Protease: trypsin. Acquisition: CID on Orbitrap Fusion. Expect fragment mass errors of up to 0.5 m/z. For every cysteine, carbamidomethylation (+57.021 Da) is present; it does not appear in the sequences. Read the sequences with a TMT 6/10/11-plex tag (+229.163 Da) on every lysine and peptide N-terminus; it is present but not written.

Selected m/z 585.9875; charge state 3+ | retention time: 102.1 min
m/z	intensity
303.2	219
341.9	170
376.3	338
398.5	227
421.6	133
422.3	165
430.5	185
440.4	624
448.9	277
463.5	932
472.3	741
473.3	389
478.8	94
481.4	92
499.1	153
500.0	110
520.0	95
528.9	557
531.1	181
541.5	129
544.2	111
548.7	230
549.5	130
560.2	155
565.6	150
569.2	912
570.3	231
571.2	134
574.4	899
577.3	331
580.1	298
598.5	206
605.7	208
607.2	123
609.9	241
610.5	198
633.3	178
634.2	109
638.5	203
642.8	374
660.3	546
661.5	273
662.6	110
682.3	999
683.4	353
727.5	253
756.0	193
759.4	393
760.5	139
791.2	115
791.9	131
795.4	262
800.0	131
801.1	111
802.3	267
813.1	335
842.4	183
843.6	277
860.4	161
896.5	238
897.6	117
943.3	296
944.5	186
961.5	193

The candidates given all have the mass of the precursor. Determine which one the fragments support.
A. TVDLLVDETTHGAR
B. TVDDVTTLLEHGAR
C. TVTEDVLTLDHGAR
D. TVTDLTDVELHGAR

Select B (TVDDVTTLLEHGAR). Matching b and y ions: 9 for A, 19 for B, 9 for C and 14 for D.

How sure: 0.99
Assigned peaks: y3 at 303.2 | y6++ at 341.9 | y8++ at 448.9 | b7-H2O++ at 472.3 | b7++ at 481.4 | b8-H2O++ at 528.9 | y10++ at 548.7 | y5 at 569.2 | y5 isotope at 570.3 | precursor-H2O+++ at 580.1 | b4 at 660.3 | y6 at 682.3 | y6 isotope at 683.4 | b11++ at 727.5 | b12++ at 756.0 | b5 at 759.4 | b5 isotope at 760.5 | b13++ at 791.9 | y7 at 795.4 | b6 at 860.4 | y8 at 896.5 | y8 isotope at 897.6 | b7 at 961.5